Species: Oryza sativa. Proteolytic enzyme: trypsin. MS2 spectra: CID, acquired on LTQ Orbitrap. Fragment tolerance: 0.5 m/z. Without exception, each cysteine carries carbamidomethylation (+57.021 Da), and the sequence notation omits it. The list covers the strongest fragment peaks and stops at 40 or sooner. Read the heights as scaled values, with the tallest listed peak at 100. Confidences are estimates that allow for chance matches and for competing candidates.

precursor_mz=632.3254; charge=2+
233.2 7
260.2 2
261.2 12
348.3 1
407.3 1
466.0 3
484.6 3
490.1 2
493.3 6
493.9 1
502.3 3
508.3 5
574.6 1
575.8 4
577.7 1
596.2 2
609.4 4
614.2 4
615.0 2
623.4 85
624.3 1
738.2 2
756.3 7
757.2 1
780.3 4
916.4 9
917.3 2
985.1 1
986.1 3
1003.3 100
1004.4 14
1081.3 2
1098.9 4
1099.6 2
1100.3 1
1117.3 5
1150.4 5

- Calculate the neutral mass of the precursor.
  It comes to 1262.636 Da, via (m/z − 1.00728) × 2.

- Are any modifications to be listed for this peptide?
  The answer is no.

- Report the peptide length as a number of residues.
  Peptide length = 10 residues.

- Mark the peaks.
  260.2 -> y2, 407.3 -> y3, 609.4 -> y5, 916.4 -> y7, 1003.3 -> y8, 502.3 -> y8²⁺, 1150.4 -> y9, 575.8 -> y9²⁺, 261.2 -> b2, 1117.3 -> b9, 493.3 -> y8-H2O²⁺, 233.2 -> a2, 623.4 -> p-H2O²⁺, 917.3 -> y7 13C

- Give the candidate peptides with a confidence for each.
  IFSCFTTFLK
ID confidence: near certain, 99%
Other contenders: n/a

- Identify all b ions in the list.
  b2 and b9.